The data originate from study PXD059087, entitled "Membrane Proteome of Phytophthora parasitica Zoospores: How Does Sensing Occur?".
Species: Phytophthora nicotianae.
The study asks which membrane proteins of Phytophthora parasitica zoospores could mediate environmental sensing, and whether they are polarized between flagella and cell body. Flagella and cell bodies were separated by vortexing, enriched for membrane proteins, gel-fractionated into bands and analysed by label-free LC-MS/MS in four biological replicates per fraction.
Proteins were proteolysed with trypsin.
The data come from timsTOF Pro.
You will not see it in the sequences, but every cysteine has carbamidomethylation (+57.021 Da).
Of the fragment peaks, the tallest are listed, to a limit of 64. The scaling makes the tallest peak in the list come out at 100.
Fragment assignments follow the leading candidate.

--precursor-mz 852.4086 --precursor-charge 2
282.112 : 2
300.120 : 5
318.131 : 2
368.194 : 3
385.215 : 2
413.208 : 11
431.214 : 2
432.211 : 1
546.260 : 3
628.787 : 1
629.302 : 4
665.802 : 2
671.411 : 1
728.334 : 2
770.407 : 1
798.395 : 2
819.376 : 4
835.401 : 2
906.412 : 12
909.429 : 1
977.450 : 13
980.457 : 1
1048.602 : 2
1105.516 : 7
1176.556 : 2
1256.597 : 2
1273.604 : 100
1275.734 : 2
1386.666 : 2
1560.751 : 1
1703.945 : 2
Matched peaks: y4 546.26, y6 819.38, y7 906.41, y8 977.45, y9 1105.52, y10 1176.56, y11 1273.60, y12 1386.67, y14 1560.75, b3 318.13, b4 431.21, b8 798.40, y11-NH3(2+) 628.79, b3-H2O 300.12, b4-H2O 413.21, a8 770.41, internal-PAQA 368.19
Leading candidate: [Acetyl]-TSSLPAQASCLQDQR
Certainty: 99%
Calculated monoisotopic mass: 1702.7944 Da; Error: +4.8 ppm; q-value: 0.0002; Measured neutral mass: 1702.803 Da